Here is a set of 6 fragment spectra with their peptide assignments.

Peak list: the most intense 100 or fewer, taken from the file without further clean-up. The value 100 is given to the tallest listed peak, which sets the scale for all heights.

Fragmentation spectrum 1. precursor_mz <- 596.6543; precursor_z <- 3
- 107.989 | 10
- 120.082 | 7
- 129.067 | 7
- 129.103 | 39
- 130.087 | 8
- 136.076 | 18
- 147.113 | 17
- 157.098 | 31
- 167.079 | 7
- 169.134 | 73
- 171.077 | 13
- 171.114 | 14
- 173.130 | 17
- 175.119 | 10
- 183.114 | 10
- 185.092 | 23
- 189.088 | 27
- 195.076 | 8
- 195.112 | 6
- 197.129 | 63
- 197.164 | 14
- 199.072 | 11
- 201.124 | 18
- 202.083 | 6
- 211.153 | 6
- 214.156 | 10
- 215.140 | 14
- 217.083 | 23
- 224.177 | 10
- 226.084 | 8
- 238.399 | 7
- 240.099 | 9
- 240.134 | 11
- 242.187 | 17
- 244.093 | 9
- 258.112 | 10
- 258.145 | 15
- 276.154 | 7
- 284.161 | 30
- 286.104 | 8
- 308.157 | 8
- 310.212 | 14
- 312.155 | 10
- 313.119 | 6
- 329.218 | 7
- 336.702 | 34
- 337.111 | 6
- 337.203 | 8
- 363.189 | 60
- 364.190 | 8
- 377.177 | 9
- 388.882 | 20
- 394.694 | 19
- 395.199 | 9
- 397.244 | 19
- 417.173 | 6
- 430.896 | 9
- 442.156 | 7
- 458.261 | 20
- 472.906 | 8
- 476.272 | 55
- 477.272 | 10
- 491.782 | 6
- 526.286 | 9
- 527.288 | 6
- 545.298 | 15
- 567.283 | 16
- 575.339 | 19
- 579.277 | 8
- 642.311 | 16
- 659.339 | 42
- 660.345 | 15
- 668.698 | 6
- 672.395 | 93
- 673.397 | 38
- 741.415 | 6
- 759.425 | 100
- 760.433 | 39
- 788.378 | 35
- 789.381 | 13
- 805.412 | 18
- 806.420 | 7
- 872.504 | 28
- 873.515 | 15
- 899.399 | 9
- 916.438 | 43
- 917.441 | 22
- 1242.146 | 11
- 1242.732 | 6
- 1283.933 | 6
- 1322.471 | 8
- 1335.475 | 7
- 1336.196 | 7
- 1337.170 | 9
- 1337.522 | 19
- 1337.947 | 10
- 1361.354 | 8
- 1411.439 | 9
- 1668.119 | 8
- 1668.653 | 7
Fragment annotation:
ion	m/z
y1 +K	147.113
y2 +E	276.154
y3 +S	363.189
y4 +L	476.272
y5 +V	575.339
y6 +P	672.395
y6²⁺	336.702
y7 +S	759.425
y8 +I	872.504
b2 +KL	242.187
b3 +S	329.218
b4 +E	458.261
b5 +S	545.298
b6 +N	659.339
b7 +E	788.378
b7²⁺	394.694
b8 +Q	916.438
y1-H2O	129.103
y1-NH3	130.087
y2-H2O	258.145
y7-H2O	741.415
y9-H2O²⁺	491.782
b2-H2O	224.177
b6-NH3	642.311
b8-NH3	899.399
internal SP-CO	157.098
internal PV-CO	169.134
internal LS-CO	173.130
internal LS-H2O	183.114
internal SP	185.092
internal SE-CO	189.088
internal PV	197.129
internal SE-H2O	199.072
internal LS	201.124
internal SN	202.083
internal SE	217.083
internal NE-H2O	226.084
internal NE	244.093
internal SPV	284.161
internal PVL	310.212
internal ISPV	397.244
internal PVLSE	526.286
y6²⁺ iso1	337.203
y3 iso1	364.190
b7²⁺ iso1	395.199
y4 iso1	477.272
b6 iso1	660.345
y6 iso1	673.397
y7 iso1	760.433
b7 iso1	789.381
y8 iso1	873.515
b8 iso1	917.441
Suggested sequence: KLSESNEQISPVLSEK
ID confidence: confident, 99%
Next best: none in contention
Formula: C76H130N20O29

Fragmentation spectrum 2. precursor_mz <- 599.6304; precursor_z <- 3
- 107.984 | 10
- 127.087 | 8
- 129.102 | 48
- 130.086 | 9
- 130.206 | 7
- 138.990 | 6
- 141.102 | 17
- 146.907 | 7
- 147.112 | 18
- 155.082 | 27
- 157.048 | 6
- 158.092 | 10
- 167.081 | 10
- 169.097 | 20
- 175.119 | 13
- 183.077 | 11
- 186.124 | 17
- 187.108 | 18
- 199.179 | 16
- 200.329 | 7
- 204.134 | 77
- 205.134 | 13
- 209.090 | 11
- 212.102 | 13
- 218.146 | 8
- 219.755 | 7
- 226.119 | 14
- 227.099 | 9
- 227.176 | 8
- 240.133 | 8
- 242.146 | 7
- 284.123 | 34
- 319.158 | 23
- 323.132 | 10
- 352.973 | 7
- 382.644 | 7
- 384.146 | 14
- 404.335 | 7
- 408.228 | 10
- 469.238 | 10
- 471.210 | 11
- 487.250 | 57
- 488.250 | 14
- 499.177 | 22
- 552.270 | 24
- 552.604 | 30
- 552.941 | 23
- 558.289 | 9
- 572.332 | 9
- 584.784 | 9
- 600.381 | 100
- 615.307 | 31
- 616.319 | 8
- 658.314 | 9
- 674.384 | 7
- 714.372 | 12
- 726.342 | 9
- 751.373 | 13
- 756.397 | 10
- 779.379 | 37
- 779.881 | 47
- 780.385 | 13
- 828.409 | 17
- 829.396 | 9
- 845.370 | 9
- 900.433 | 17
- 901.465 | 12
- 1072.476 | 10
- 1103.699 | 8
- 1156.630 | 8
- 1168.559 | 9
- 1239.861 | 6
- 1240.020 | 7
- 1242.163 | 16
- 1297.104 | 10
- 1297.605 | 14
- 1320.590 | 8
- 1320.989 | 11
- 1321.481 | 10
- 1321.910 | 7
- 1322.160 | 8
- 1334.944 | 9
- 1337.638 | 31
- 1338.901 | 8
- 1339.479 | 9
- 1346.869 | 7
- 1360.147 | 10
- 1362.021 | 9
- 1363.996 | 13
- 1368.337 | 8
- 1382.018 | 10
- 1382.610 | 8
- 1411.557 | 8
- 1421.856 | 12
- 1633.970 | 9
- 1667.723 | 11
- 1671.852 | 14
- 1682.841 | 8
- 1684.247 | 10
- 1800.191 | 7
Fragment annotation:
ion	m/z
y1 +K	147.112
y2 +G	204.134
y3 +D	319.158
y5 +PA	487.250
y6 +A	558.289
y7 +G	615.307
y8 +V	714.372
y9 +D	829.396
y10 +A	900.433
y12 +KK	1156.630
y17²⁺	779.379
y18³⁺ +P	552.270
b3 +AAP	240.133
y1-H2O	129.102
y1-NH3	130.086
y2-H2O	186.124
y2-NH3	187.108
y5-H2O	469.238
internal PGG	212.102
internal APG	226.119
internal PAD	284.123
internal PGGGDD	499.177
y5 iso1	488.250
y18³⁺ iso1	552.604
y18³⁺ iso2	552.941
y17²⁺ iso1	779.881
y17²⁺ iso2	780.385
Suggested sequence: AAPGGGDDKKADVGAPADGK
ID confidence: confident, 99%
Next best: none in contention
Formula: C74H121N23O29

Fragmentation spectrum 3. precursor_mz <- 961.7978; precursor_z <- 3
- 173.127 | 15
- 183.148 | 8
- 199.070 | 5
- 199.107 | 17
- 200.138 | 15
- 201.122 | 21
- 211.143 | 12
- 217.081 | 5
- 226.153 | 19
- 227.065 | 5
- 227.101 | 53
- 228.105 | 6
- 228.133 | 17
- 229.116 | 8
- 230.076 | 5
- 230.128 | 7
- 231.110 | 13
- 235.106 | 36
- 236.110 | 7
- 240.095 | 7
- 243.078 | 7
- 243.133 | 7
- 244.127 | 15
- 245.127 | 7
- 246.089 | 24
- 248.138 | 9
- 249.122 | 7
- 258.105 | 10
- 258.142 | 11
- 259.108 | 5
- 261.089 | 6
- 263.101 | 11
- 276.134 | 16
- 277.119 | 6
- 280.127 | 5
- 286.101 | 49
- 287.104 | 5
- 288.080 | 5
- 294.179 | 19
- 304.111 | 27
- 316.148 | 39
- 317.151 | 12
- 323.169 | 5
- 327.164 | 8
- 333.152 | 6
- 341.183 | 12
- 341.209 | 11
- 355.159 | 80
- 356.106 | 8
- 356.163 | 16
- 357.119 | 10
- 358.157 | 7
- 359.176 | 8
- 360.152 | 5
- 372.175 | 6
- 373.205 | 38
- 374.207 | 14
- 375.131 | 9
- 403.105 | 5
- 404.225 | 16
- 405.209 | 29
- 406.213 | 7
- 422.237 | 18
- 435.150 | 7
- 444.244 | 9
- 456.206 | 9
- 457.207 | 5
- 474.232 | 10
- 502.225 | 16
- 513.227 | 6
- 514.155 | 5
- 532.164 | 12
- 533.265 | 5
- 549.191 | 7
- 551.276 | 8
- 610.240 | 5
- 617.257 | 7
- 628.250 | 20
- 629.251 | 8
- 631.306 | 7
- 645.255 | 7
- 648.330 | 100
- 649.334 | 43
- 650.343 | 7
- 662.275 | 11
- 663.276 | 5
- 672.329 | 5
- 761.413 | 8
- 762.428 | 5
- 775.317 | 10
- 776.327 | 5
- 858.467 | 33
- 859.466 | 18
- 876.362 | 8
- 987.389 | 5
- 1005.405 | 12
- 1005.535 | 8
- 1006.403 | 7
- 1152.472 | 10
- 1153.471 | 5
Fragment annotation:
ion	m/z
y2 +FK	294.179
y3 +Q	422.237
y4 +E	551.276
y5 +P	648.330
y6 +L	761.413
y7 +P	858.467
y8 +F	1005.535
b3 +SSE	304.111
b4 +M	435.150
b5 +N	549.191
b6 +I	662.275
y3-H2O	404.225
y3-NH3	405.209
y4-H2O	533.265
y5-NH3	631.306
b3-H2O	286.101
b5-NH3	532.164
b6-NH3	645.255
internal DDG	288.080
internal PEQ	355.159
internal EMN-H2O	357.119
internal EMN	375.131
internal DDGD	403.105
internal PKDD	456.206
internal PEQF	502.225
internal PKDDG	513.227
internal PKDDGD	628.250
b3-H2O iso1	287.104
internal PEQ iso1	356.163
y3-NH3 iso1	406.213
internal PKDD iso1	457.207
internal PKDDGD iso1	629.251
y5 iso1	649.334
y5 iso2	650.343
b6 iso1	663.276
y7 iso1	859.466
Suggested sequence: SSEMNILVPKDDGDFTEFPLPEQFK
ID confidence: probable, 90%
Next best: none in contention
Formula: C130H195N29O43S

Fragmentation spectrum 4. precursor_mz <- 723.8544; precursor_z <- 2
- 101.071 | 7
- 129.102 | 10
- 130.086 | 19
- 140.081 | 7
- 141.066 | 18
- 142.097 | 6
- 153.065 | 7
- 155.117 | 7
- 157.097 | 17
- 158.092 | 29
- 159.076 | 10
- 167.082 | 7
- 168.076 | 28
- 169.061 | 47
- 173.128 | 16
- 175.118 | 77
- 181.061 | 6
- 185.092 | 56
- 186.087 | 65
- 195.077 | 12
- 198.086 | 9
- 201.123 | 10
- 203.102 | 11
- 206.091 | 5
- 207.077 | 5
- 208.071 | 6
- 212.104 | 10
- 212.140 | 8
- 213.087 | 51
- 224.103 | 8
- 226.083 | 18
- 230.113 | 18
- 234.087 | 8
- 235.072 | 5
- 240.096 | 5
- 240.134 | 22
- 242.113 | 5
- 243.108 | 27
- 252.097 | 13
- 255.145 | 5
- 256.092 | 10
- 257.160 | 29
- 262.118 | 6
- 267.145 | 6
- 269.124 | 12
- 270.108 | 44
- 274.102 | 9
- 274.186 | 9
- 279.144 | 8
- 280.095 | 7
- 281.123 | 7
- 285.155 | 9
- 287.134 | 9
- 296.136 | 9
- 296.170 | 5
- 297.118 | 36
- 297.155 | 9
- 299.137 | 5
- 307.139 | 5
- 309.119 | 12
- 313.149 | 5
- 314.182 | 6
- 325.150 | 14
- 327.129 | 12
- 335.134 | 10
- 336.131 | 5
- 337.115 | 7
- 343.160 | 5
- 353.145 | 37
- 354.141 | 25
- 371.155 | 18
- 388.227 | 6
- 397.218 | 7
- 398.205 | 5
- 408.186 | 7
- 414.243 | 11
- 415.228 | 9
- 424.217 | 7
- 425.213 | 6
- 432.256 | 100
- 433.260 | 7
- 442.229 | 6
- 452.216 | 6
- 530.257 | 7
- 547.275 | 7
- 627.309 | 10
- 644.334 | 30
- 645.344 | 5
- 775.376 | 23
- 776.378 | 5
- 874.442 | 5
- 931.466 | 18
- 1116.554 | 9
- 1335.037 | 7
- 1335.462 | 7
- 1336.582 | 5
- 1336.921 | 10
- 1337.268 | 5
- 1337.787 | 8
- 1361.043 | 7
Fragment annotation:
ion	m/z
y1 +R	175.118
y2 +V	274.186
y4 +GT	432.256
y5 +D	547.275
y6 +P	644.334
y7 +M	775.376
y8 +V	874.442
y9 +G	931.466
y10²⁺ +Q	530.257
y11 +G	1116.554
b2 +TT	203.102
y1-NH3	158.092
y2-NH3	257.160
y4-H2O	414.243
y4-NH3	415.228
y6-NH3	627.309
b2-H2O	185.092
b3-H2O	313.149
b4-NH3	371.155
internal GQG	243.108
internal DGT-H2O	256.092
internal TQG-H2O	269.124
internal PDG	270.108
internal DGT	274.102
internal QGV	285.155
internal TQG	287.134
imm(Q)	101.071
y4 iso1	433.260
y7 iso1	776.378
Suggested sequence: TTQGQGVMPDGTVR
ID confidence: confident, 99%
Next best: none in contention
Formula: C58H99N19O22S

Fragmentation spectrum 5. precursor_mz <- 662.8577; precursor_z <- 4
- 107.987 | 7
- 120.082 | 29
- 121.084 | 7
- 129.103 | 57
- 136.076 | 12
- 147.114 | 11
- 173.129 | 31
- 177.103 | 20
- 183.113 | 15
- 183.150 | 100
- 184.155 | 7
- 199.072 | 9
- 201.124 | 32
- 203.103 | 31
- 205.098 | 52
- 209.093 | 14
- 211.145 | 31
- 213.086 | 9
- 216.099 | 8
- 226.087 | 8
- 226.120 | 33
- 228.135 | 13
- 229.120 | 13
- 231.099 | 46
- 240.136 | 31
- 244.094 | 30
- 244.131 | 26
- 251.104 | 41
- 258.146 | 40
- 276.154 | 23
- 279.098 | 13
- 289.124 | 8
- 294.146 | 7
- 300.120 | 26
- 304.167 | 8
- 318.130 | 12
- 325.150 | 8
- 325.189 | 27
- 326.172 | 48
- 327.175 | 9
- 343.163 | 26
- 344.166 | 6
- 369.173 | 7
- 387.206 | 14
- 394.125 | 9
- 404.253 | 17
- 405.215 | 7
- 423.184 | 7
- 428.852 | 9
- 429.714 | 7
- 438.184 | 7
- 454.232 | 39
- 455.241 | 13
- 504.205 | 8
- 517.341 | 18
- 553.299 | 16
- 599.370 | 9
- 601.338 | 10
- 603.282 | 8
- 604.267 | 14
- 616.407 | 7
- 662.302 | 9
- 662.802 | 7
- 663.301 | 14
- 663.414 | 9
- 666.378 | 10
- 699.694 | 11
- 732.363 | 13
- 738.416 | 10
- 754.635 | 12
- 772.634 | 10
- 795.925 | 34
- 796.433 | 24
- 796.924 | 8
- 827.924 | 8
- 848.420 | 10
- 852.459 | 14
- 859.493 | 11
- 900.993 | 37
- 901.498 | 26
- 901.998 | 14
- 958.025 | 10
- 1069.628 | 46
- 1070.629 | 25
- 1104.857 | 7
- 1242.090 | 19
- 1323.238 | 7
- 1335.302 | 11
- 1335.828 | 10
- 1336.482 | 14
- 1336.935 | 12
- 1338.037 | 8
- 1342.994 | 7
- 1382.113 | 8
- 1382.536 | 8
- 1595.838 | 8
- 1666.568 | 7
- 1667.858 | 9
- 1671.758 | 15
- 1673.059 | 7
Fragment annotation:
ion	m/z
y1 +K	147.114
y2 +E	276.154
y3 +K	404.253
y4 +L	517.341
y5 +V	616.407
y7 +NE	859.493
y9 +PI	1069.628
y10²⁺ +K	599.370
y12²⁺ +YD	738.416
y13²⁺ +D	795.925
y14²⁺ +L	852.459
y15²⁺ +P	900.993
y16²⁺ +N	958.025
b2 +FG	205.098
b3 +V	304.167
b4 +T	405.215
b8	848.420
y1-H2O	129.103
y2-H2O	258.146
b4-H2O	387.206
b6-H2O	603.282
a2	177.103
internal TES-H2O	300.120
internal TES	318.130
internal NEV-H2O	325.150
internal LNP	325.189
internal PLD	326.172
internal NEV	343.163
internal DYD	394.125
internal PINE	454.232
internal PINEV	553.299
internal PLDYD	604.267
internal PLDYDK	732.363
imm(F)	120.082
imm(Y)	136.076
imm(F) iso1	121.084
internal PLD iso1	327.175
internal NEV iso1	344.166
y13²⁺ iso1	796.433
y15²⁺ iso1	901.498
y15²⁺ iso2	901.998
y9 iso1	1070.629
Suggested sequence: FGVTESLNPLDYDKPINEVLKEK
ID confidence: confident, 99%
Next best: none in contention
Formula: C120H190N28O39

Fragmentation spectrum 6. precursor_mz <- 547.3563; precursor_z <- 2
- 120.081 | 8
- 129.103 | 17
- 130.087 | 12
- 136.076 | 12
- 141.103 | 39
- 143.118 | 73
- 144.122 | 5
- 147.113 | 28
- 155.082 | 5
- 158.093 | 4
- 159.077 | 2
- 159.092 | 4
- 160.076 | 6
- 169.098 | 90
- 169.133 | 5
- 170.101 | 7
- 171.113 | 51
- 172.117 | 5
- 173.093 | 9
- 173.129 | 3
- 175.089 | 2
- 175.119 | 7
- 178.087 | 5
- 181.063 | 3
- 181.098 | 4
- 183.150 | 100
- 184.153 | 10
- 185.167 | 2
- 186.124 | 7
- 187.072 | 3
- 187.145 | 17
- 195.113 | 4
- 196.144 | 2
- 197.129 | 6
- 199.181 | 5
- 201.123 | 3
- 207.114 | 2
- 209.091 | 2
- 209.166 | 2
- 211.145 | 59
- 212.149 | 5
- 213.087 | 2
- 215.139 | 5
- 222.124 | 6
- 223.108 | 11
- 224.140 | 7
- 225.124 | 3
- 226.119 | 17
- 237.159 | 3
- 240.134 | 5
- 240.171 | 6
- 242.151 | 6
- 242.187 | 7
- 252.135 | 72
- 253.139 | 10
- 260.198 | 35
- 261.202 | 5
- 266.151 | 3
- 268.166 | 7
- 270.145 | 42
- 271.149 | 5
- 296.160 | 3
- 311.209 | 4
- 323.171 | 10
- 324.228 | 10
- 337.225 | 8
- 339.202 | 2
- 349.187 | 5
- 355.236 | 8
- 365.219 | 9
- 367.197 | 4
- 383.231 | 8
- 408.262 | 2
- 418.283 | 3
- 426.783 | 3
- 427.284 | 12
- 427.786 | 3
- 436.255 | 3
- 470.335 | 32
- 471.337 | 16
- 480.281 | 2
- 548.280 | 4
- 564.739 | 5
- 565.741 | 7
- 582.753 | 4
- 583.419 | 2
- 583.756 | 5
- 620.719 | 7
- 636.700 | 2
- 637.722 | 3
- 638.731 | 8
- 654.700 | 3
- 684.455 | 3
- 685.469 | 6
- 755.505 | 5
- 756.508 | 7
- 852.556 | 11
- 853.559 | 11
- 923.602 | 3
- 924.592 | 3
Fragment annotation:
ion	m/z
y1 +K	147.113
y2 +L	260.198
y4 +PI	470.335
y5 +I	583.419
y7 +AT	755.505
y8 +P	852.556
y8²⁺	426.783
y9 +A	923.602
b2 +AV	171.113
b3 +A	242.151
b4 +P	339.202
y1-H2O	129.103
y1-NH3	130.087
y2-H2O	242.187
b3-H2O	224.140
a2	143.118
a4	311.209
internal APA	240.134
internal PAT-H2O	252.135
internal VAP	268.166
internal PAT	270.145
internal IPI	324.228
internal PATI	383.231
internal PATIP	480.281
a2 iso1	144.122
b2 iso1	172.117
internal PAT-H2O iso1	253.139
y2 iso1	261.202
internal PAT iso1	271.149
y4 iso1	471.337
y8 iso1	853.559
Suggested sequence: AVAPATIPILK
ID confidence: confident, 99%
Next best: none in contention
Formula: C52H92N12O13

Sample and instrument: The specimen is from Mytilus galloprovincialis. Proteolysis was carried out with trypsin. Data were collected on LTQ Orbitrap Velos.